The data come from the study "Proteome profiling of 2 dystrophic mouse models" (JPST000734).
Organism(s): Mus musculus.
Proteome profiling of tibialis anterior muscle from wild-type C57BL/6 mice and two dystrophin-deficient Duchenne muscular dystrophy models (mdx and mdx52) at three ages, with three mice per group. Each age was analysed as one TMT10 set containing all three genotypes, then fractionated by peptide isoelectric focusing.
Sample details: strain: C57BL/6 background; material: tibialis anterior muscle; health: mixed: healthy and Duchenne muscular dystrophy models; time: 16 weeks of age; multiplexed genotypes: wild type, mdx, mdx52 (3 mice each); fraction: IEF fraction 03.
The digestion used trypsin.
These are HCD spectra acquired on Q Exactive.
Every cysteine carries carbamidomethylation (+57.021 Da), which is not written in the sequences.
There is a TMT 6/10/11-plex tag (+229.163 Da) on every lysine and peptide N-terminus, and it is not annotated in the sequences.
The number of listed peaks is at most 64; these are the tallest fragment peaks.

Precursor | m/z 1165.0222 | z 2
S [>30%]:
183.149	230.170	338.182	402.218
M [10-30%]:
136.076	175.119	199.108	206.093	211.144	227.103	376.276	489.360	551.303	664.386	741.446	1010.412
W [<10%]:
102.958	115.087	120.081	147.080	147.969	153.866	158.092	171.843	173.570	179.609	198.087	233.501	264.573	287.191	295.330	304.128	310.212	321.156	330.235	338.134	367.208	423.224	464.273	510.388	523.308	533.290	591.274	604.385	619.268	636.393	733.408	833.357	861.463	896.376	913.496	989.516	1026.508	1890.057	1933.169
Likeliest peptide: GDGCFEDISSITM(+15.99)FADYR
Chance of being right: 0.90
Modified residues: oxidation on M13; Molecular formula: C97[13C]4H150N23[15N]O35S2; Calculated mass: 2328.0241 Da; Error: +2.4 ppm; Explained intensity: 41%; Backbone bonds with an ion: 6 of 17; Protein match: Queuosine 5'-phosphate N-glycosylase/hydrolase (QNG1, G3X8U3); Position in protein: 222-239; Precursor neutral mass: 2328.030 Da; Order taken from the database: G3-C4, F5-D7, I8-D16
Marked peaks: 175.119 y1 | 338.182 y2 | 287.191 b1 | 402.218 b2 | 619.268 b4 | 1010.412 b7 | 158.092 y1-NH3 | 321.156 y2-NH3 | 591.274 a4 | 120.081 imm F | 136.076 imm Y | 230.170 cleaved tag